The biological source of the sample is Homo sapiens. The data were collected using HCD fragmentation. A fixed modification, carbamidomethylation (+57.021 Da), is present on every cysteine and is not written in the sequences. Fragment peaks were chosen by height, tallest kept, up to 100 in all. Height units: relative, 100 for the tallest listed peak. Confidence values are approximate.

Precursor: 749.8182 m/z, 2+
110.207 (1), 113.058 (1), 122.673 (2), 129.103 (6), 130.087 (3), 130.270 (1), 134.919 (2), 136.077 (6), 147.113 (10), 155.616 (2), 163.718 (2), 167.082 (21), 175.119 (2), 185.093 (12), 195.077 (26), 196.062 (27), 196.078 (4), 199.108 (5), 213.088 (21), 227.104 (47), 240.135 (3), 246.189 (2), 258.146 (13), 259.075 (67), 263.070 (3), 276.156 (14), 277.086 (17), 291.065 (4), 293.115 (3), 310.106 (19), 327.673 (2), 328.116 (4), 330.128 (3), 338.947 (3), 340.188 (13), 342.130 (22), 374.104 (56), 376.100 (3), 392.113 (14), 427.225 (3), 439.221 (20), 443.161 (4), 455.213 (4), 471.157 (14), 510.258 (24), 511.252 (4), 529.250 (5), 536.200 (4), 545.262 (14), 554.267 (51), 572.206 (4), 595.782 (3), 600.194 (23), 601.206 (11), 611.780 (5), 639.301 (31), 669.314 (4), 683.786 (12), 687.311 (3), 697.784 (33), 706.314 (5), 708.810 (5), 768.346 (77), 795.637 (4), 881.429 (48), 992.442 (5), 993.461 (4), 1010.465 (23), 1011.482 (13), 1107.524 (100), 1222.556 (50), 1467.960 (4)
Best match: EM[Oxidation]DPEIEEAYEK - 0.99
Modified residues: oxidation on M2
Chemical formula: C63H95N13O27S
Monoisotopic mass: 1497.6181 Da
Matched intensity: 76%
Backbone bonds with an ion: 10 of 11
Source protein: Polyadenylate-binding protein-interacting protein 1 (PAIP1, Q9H074)
Order taken from the database: E1-M2
Identified fragments: y1-H2O 129.103, y1-NH3 130.087, imm(Y) 136.077, y1 147.113, internal PE-CO 199.108, b2-CH4SO 213.088, internal PE 227.104, y2-H2O 258.146, b2-H2O 259.075, internal M[Oxidation]D 263.070, y2 276.156, b2 277.086, internal YE 293.115, b3-CH4SO 328.116, internal EEA 330.128, internal PEI 340.188, internal DPE 342.130, b3-H2O 374.104, b3 392.113, y3 439.221, internal DPEI 455.213, b4-H2O 471.157, y4 510.258, y9-H2O 2+ 545.262, y9 2+ 554.267, b5-H2O 600.194, y10 2+ 611.780, y5 639.301, internal PEIEEA 669.314, y6 768.346, y7 881.429, y8 1010.465, y9 1107.524, y10 1222.556